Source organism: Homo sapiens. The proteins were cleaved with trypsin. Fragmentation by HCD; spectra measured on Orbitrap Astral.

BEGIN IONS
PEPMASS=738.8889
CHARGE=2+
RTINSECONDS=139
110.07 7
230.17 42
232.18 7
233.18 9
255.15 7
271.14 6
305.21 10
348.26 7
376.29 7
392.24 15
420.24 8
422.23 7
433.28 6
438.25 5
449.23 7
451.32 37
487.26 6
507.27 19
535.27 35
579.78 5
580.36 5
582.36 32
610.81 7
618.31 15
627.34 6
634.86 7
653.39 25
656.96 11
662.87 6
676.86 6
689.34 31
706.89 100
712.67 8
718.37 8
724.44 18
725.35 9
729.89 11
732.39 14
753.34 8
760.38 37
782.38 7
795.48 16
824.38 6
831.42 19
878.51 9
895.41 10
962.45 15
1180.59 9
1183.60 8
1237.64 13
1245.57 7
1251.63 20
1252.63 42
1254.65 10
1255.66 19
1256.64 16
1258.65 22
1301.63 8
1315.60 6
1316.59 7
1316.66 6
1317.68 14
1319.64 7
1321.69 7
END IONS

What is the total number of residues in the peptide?
Length: 8 residues.

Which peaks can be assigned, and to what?
451.32: y1, 582.36: y2, 653.39: y3, 724.44: y4, 795.48: y5, 420.24: b1, 535.27: b2, 753.34: b4, 824.38: b5, 895.41: b6, 878.51: y6-CH4SO, 618.31: b3-CH4SO, 689.34: b4-CH4SO, 760.38: b5-CH4SO, 831.42: b6-CH4SO, 962.45: b7-CH4SO, 392.24: a1, 507.27: a2, 725.35: a4, 706.89: precursor-CH4SO++, 729.89: precursor-H2O++, 305.21: tag ion

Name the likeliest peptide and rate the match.
* [+304.2071]-DDM[+15.9949]AAAMK[+304.2071] | secure